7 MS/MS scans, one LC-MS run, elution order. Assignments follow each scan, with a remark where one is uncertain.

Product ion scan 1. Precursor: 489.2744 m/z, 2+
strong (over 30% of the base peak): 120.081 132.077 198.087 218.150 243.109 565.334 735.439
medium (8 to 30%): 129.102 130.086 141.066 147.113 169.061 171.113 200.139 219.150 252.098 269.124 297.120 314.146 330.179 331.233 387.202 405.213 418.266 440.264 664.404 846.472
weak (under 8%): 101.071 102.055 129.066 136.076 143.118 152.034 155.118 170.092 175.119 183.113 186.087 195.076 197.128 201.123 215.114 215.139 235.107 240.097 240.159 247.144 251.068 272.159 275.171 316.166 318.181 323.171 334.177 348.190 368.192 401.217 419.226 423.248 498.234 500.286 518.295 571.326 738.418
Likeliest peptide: [Carbamidomethyl]-GQAVFSIAK (75%); or another sequence or form (25%)
Interpreted peaks: imm(Q) 101.071, imm(F) 120.081, y1-H2O 129.102, y1-NH3 130.086, AV-CO internal 143.118, y1 147.113, AV internal 171.113, y2-H2O 200.139, y2-NH3 201.123, a2 215.114, y2 218.150, VF-CO internal 219.150, FS internal 235.107, b2 243.109, VF internal 247.144, SIA internal 272.159, b3-NH3 297.120, b3 314.146, VFS-H2O internal 316.166, AVF internal 318.181, FSI-H2O internal 330.179, y3 331.233, VFS internal 334.177, FSI internal 348.190, AVFS internal 405.213, y4 418.266, FSIA internal 419.226, y8-H2O++ 423.248, y5 565.334, y6 664.404, y7 735.439, y8-NH3 846.472

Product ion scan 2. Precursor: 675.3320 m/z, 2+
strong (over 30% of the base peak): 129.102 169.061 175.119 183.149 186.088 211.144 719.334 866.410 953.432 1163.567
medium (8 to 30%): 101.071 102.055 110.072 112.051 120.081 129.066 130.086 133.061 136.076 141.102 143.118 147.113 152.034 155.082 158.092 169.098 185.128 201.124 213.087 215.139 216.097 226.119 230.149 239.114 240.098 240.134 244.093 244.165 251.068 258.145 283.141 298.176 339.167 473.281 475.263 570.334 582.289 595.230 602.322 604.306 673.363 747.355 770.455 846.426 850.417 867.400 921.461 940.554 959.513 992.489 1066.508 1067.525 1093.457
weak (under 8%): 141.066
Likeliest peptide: GQPLSFDEAAASR via the M+1 peak (99%)
Cleavages seen: 7 of 12
Interpreted peaks: imm(Q) 101.071, imm(E) 102.055, imm(F) 120.081, a2 158.092, b2-NH3 169.061, y1 175.119, b2 186.088, b3 283.141, PLS internal 298.176, y5 475.263, y11++ 582.289, y6 604.306, y7 719.334, y9 953.432, y11 1163.567

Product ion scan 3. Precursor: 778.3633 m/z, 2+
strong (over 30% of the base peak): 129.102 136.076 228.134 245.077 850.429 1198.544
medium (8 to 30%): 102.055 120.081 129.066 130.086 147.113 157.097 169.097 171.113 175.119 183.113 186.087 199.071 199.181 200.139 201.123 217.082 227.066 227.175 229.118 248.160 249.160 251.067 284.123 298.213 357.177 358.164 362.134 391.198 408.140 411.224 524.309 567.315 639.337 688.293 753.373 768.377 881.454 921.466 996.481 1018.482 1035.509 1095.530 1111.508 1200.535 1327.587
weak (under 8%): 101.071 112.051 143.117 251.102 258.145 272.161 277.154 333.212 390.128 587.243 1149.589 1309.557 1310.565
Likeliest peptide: AGVESDDLEDLYTK via the M+1 peak (99%)
Cleavages seen: 12 of 13
Interpreted peaks: a2 101.071, imm(E) 102.055, b2 129.066, y1-H2O 129.102, y1-NH3 130.086, imm(Y) 136.076, y1 147.113, a3 200.139, b3 228.134, y2 248.160, b4 357.177, y3 411.224, y4 524.309, y5 639.337, y6 768.377, y7 881.454, y8 996.481, y9 1111.508, y10 1198.544, y11-NH3 1310.565, y11 1327.587

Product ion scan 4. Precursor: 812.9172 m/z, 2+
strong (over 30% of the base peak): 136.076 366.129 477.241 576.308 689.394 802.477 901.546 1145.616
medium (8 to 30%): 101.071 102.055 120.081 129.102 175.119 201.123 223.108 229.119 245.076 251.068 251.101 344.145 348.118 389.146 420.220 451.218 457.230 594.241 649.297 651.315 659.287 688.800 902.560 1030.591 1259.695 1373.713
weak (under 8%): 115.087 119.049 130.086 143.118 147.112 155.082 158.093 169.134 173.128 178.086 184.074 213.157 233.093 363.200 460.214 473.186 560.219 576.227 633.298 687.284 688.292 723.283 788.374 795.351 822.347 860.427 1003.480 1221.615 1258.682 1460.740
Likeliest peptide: YSDIDEVILVGGSTR via the M+1 peak (99%)
Cleavages seen: 12 of 14
Interpreted peaks: imm(E) 102.055, imm(Y) 136.076, y1-NH3 158.093, y1 175.119, DI-CO internal 201.123, a2 223.108, DI internal 229.119, b2-H2O 233.093, DE internal 245.076, b2 251.101, DID internal 344.145, b3-H2O 348.118, y3 363.200, b3 366.129, y4 420.220, IDEV internal 457.230, y5-NH3 460.214, DIDE internal 473.186, y5 477.241, b5-H2O 576.227, y6 576.308, b5 594.241, y7 689.394, b6 723.283, y8 802.477, b7 822.347, y9 901.546, y10 1030.591, y11 1145.616, y13 1373.713

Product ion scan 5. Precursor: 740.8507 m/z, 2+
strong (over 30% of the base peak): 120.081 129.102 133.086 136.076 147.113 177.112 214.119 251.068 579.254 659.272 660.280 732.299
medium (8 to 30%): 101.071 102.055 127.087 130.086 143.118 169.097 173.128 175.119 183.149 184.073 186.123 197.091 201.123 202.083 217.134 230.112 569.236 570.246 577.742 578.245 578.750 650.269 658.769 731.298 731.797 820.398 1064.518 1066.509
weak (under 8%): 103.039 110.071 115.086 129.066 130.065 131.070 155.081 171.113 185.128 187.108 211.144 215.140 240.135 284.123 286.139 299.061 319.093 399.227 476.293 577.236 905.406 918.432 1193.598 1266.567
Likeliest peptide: VNSDPFGEGWMIK via the M+1 peak (70%); or another sequence or form (30%)
Interpreted peaks: imm(E) 102.055, imm(F) 120.081, y1-H2O 129.102, y1-NH3 130.086, y1 147.113, a2 186.123, b2-NH3 197.091, b2 214.119, b3-NH3 284.123, y7 820.398, y9 1064.518, y11 1266.567

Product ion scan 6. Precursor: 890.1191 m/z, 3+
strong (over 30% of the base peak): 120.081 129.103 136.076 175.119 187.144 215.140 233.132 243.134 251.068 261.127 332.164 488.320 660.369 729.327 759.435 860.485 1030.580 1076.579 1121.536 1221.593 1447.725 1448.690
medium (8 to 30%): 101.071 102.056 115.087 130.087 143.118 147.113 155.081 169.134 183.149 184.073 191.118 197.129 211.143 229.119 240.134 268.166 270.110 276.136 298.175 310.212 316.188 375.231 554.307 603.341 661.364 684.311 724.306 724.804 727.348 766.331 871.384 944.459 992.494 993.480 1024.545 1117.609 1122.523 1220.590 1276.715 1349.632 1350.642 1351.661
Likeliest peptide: LEADTATIQVYEDTSGLTVGDIVTR via the M+1 peak (85%); or another sequence or form (15%)
Cleavages seen: 10 of 24
Interpreted peaks: imm(Q) 101.071, imm(E) 102.056, imm(Y) 136.076, y1 175.119, a2 215.140, b2 243.134, y3 375.231, y4 488.320, y5 603.341, y6 660.369, b7-H2O 684.311, y7 759.435, y8 860.485, b10-H2O 1024.545, y10 1030.580, y11 1117.609

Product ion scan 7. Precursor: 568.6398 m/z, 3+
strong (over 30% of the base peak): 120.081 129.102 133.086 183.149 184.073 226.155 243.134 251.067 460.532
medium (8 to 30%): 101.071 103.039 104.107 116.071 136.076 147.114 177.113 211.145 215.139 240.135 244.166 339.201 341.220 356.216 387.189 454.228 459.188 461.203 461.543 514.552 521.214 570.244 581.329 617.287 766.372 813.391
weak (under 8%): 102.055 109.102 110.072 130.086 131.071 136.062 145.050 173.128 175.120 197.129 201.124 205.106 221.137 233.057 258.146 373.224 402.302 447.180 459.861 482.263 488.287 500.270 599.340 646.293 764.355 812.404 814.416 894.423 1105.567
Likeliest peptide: GSLELVPLQDYFPKP via the M+1 peak (99%)
Cleavages seen: 10 of 14
Interpreted peaks: imm(Q) 101.071, imm(E) 102.055, y1 116.071, imm(F) 120.081, imm(Y) 136.076, y2-H2O 226.155, b3-H2O 240.135, y2 244.166, b3 258.146, y3 341.220, b4 387.189, b5-H2O 482.263, y4 488.287, b5 500.270, b6-H2O 581.329, b6 599.340, y6 766.372, y7 894.423

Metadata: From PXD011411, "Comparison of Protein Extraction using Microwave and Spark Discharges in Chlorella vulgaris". The sample analysed here came from Chlorella vulgaris. Pellets bead-homogenised in TRIS/NaCl/TCEP buffer with CHAPS rinse; acetone precipitation, TCEP reduction, iodoacetamide alkylation, trypsin digestion, C18 stage-tip desalting; nano-LC reversed-phase C18 245 min gradient on Q Exactive, DDA Top10 HCD, label-free. Sample details: material: whole cells; treatment: spark discharge; extract: pellet; time: directly processed. Digested with trypsin. Recorded with HCD fragmentation (instrument: Q Exactive).